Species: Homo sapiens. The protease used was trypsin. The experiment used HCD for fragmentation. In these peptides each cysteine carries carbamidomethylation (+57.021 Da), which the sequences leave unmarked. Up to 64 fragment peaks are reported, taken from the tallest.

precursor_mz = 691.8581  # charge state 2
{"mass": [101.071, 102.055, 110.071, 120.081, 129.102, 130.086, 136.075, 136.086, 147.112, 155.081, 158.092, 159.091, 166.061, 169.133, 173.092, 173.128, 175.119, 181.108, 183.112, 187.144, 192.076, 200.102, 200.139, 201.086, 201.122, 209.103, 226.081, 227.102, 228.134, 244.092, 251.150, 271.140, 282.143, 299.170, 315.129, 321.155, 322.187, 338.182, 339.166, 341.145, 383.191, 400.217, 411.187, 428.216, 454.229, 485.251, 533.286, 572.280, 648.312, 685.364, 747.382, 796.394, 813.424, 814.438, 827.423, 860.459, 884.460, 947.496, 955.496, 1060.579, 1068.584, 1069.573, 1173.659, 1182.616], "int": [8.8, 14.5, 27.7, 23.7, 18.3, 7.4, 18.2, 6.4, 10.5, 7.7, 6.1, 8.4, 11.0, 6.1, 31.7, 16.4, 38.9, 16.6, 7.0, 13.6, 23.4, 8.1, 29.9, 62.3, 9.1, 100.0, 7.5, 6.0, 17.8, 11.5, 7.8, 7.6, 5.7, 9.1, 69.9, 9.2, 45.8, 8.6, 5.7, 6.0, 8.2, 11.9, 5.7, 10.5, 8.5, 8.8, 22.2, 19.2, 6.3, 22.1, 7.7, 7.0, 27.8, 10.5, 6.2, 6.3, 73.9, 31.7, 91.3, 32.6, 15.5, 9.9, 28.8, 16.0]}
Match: AENLAAQLSFYR - confident
Elemental formula: C62H95N17O19; Precursor mass error: +1.9 ppm; From protein: Torsin-4A (TOR4A, Q9NXH8); Observed mass: 1381.702 Da
Ion assignments:
101.071	immonium Q
102.055	immonium E
120.081	immonium F
136.075	immonium Y
158.092	y1-17
173.092	a2
173.128	internal-LS-28
175.119	y1
183.112	internal-LS-18
200.102	internal-AQ
200.139	internal-NL-28
201.086	b2
201.122	internal-LS
226.081	internal-EN-18
228.134	internal-NL
244.092	internal-EN
271.140	internal-AAQ
299.170	internal-NLA
315.129	b3
321.155	y2-17
338.182	y2
400.217	a4
411.187	b4-17
428.216	b4
485.251	y3
572.280	y4
685.364	y5
796.394	y6-17
813.424	y6
884.460	y7
955.496	y8
1068.584	y9
1182.616	y10
Probable second peptide in the scan: AHLLSLVDVMQR, 2+, precursor 691.38. Ions: b2 209.103, b3 322.187, y4 533.286, y5 648.312, y6 747.382, y7 860.459, y8 947.496, y9 1060.579, y10 1173.659